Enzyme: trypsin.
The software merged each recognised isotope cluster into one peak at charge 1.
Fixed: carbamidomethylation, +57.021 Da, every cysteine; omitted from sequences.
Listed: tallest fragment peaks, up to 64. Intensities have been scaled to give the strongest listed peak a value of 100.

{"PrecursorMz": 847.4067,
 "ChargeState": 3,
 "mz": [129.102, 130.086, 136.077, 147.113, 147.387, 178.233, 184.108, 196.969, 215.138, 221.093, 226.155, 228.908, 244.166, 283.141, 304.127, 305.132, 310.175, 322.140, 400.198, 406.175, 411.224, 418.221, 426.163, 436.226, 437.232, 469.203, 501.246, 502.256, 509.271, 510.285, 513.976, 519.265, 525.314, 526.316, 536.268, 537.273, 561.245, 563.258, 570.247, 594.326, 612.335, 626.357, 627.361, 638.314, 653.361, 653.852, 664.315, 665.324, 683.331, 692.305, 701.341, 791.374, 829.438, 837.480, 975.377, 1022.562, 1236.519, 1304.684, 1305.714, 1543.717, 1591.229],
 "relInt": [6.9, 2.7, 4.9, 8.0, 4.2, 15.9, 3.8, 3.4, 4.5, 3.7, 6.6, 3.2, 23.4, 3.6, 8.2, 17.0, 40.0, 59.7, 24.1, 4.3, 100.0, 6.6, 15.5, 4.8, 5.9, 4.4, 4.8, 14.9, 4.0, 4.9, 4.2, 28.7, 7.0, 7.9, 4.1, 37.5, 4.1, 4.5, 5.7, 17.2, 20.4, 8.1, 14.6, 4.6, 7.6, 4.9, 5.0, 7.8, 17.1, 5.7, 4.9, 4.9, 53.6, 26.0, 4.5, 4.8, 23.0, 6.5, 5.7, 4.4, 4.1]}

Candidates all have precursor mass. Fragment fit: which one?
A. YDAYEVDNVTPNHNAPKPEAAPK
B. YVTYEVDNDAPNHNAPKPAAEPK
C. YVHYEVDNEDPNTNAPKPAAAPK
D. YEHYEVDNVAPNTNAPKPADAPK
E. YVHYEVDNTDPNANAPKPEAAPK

(E)

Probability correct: 99%
Ion assignments:
* 129.10 = y1-H2O
* 130.09 = y1-NH3
* 136.08 = immonium Y
* 147.11 = y1
* 226.16 = y2-H2O
* 244.17 = y2
* 283.14 = int. PNA
* 400.20 = b3
* 561.25 = b9^2+
* 563.26 = b4
* 594.33 = y6-H2O
* 612.34 = y6
* 692.31 = b5
* 791.37 = b6
* 837.48 = y8
* 1022.56 = y10
* 1236.52 = b10
* 1304.68 = y13